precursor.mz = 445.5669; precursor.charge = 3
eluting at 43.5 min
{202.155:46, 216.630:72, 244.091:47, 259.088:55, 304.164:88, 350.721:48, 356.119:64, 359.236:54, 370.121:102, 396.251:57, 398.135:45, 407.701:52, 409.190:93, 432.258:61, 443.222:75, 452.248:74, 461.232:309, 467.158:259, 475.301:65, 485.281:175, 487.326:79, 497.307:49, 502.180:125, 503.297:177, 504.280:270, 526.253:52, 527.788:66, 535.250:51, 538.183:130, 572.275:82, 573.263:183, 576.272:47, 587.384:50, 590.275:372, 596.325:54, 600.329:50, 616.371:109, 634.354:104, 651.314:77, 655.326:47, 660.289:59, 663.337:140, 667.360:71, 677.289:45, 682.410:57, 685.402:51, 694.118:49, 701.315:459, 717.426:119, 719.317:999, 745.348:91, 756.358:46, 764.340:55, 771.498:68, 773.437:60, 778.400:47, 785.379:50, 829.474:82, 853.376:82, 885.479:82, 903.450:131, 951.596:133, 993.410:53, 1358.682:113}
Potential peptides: {"KIW(+3.99)ALEEENAK": "65%"}
Fragment annotation: 719.32 (y6); 701.32 (y6-H2O); 590.28 (y5); 461.23 (y4); 503.30 (b4); 485.28 (b4-H2O); 903.45 (y8); 616.37 (b5); 304.16 (int IW(+3.99)); 572.28 (y5-H2O); 443.22 (y4-H2O); 216.63 (b3^2+); 475.30 (a4); 432.26 (b3); 407.70 (y7-H2O^2+); 244.09 (int EN)

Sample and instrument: Origin (species): Homo sapiens. Experimental condition: material: esophageal biopsy. Peptides were produced with trypsin as the protease. Source instrument: timsTOF Pro 2.